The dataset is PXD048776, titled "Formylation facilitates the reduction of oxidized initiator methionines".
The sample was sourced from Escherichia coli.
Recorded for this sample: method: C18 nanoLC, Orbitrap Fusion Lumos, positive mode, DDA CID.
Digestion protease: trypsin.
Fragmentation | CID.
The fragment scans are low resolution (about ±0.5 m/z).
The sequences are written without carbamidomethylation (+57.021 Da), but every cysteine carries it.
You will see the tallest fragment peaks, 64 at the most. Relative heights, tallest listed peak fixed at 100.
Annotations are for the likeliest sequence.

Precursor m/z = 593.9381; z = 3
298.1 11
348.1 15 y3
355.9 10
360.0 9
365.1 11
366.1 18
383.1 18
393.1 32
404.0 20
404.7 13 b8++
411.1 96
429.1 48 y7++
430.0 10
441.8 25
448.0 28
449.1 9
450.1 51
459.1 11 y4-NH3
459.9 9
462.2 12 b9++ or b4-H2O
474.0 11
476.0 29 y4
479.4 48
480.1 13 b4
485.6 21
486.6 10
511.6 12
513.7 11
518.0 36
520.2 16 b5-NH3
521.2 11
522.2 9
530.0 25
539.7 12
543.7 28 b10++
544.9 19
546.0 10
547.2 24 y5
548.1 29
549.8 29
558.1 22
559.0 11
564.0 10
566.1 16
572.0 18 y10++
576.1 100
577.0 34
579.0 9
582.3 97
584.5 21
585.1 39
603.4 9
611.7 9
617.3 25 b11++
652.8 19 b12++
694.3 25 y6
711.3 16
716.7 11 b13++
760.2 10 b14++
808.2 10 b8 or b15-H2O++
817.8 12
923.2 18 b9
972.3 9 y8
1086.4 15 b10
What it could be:
- ANM(ox)FGTVADYFAQSNK | 99%
Monoisotopic mass: 1778.7934 Da
Precursor error: -0.5 ppm
Bond coverage: 9 of 15
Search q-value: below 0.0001
Measured neutral mass: 1778.792 Da